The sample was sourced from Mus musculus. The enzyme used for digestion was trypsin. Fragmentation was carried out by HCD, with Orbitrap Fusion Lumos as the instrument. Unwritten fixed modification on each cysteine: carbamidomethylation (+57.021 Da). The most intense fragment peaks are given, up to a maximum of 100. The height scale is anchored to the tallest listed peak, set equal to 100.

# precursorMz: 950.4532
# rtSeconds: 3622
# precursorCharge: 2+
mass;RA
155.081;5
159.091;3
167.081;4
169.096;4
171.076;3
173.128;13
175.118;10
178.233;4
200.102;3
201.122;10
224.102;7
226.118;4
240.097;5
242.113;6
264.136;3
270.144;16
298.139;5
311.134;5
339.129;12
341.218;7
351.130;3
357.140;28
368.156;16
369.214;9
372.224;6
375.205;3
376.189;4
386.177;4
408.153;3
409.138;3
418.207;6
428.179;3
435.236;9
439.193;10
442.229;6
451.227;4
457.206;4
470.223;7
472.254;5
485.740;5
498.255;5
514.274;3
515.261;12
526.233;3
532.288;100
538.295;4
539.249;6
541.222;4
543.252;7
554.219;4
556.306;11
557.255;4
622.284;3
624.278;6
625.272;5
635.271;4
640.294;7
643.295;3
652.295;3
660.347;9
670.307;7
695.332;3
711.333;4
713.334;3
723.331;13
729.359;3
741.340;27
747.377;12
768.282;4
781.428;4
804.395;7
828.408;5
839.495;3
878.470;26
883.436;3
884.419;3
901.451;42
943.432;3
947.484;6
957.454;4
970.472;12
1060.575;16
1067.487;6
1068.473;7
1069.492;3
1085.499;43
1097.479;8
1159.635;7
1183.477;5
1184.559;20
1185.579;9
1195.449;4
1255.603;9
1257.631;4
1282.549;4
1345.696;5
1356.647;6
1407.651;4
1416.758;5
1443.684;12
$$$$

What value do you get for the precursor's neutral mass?
Take the m/z, subtract 1.00728, multiply what remains by 2, and you get 1898.892 Da.

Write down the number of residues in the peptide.
Peptide length = 16 residues.

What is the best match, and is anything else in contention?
{"EQQAWVIS(ph)PPQPSPQK": "99%"}

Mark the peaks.
372.224 [y3], 556.306 [y5], 781.428 [y7], 878.470 [y8], 1257.631 [y11], 1443.684 [y12], 457.206 [b4], 643.295 [b5], 442.229 [y4-NH3], 538.295 [y5-H2O], 947.484 [y9-H3PO4], 1060.575 [y10-H3PO4], 1159.635 [y11-H3PO4], 1416.758 [y13-H3PO4], 240.097 [b2-H2O], 368.156 [b3-H2O], 439.193 [b4-H2O], 625.272 [b5-H2O], 901.451 [precursor-H3PO4^2], 159.091 [immonium W]

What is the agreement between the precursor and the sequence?
Against the calculated m/z of 950.4537, the error is -0.5 ppm.

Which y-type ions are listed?
y3, y5, y7, y8, y11 and y12.

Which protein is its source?
Calmodulin-regulated spectrin-associated protein 2 (Camsap2, Q8C1B1), residues 898 to 913.

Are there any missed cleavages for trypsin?
There are none.